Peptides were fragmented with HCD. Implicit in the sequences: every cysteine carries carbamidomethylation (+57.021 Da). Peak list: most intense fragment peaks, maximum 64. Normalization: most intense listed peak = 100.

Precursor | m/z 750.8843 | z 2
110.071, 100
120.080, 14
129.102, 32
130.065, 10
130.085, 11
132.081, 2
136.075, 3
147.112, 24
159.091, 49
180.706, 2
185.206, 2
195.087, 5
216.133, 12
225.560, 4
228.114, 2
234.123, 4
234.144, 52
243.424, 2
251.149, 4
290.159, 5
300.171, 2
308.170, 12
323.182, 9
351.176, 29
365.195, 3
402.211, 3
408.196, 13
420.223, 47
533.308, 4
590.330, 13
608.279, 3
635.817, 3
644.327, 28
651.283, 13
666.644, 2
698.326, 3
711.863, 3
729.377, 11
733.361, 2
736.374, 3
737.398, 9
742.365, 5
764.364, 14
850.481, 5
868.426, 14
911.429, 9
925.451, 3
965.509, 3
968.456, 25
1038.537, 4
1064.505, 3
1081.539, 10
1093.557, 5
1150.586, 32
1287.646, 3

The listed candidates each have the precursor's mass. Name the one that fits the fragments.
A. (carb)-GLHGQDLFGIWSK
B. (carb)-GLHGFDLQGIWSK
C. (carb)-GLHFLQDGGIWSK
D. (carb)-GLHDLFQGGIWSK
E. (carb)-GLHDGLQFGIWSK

Answer: A

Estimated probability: 0.99
Annotated peaks: 110.071 imm. H, 120.080 imm. F, 129.102 y1-H2O+, 130.085 y1-NH3+, 147.112 y1+, 159.091 imm. W, 195.087 HG internal, 216.133 y2-H2O+, 234.144 y2+, 251.149 LH internal, 300.171 IW internal, 308.170 LHG internal, 323.182 a3+, 351.176 b3+, 402.211 y3-H2O+, 408.196 b4+, 420.223 y3+, 533.308 y4+, 590.330 y5+, 635.817 y11-NH3++, 644.327 y11++, 651.283 b6+, 736.374 a7+, 737.398 y6+, 742.365 precursor-NH3++, 764.364 b7+, 850.481 y7+, 911.429 b8+, 965.509 y8+, 968.456 b9+, 1064.505 b10-NH3+, 1081.539 b10+, 1093.557 y9+, 1150.586 y10+, 1287.646 y11+